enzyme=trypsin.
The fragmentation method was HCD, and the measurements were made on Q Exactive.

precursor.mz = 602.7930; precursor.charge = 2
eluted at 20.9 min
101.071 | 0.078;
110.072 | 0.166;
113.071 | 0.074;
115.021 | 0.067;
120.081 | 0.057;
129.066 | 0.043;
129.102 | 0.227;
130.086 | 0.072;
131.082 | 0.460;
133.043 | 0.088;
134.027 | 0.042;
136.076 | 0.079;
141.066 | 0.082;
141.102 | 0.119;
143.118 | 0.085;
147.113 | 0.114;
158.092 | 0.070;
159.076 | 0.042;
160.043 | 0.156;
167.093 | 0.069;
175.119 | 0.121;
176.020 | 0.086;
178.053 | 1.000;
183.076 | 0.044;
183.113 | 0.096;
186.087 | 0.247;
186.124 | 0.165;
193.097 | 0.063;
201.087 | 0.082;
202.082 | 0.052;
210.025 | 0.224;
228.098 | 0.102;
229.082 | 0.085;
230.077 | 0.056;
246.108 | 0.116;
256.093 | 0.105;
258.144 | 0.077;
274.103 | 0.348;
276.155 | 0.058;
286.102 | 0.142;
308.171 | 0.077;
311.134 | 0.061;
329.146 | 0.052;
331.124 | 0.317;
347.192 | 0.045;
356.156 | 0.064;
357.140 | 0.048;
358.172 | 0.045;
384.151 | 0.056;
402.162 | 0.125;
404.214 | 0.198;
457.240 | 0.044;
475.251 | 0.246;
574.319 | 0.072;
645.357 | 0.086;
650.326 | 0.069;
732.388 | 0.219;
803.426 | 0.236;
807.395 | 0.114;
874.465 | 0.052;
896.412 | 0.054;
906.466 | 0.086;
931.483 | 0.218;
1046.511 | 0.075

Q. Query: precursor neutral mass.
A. 1203.571 Da, calculated as (m/z − 1.00728) × 2.

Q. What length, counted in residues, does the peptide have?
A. 13 amino acid residues.

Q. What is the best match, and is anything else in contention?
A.
1. [Carbamidomethyl]-TDGAASAVAGAEK - fairly confident, 85%

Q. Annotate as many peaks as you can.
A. 131.082 (a1+) | 274.103 (b2+) | 331.124 (b3+) | 475.251 (y5+) | 803.426 (y9+) | 129.102 (y1-H2O+) | 732.388 (y8+) | 931.483 (y11+) | 404.214 (y4+) | 402.162 (b4+) | 246.108 (a2+) | 147.113 (y1+) | 256.093 (b2-H2O+) | 645.357 (y7+) | 201.087 (int(AE)) | 101.071 (int(GA-CO)) | 258.144 (y2-H2O+) | 1046.511 (y12+) | 574.319 (y6+) | 130.086 (y1-NH3+) | 276.155 (y2+) | 384.151 (b4-H2O+) | 874.465 (y10+) | 329.146 (int(AGAE)) | 347.192 (y3+) | 457.240 (y5-H2O+) | 183.076 (int(AE-H2O)) | 129.066 (int(GA)) | 159.076 (b1+)

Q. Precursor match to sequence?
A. The calculated m/z equals 602.7938; accordingly, the error equals -1.4 ppm.

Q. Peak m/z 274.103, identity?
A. m/z 274.103 is assigned as b2+, that is, the first 2 residues (TD), charge 1+.

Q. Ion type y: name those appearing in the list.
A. y1, y2, y3, y4, y5, y6, y7, y8, y9, y10, y11 and y12.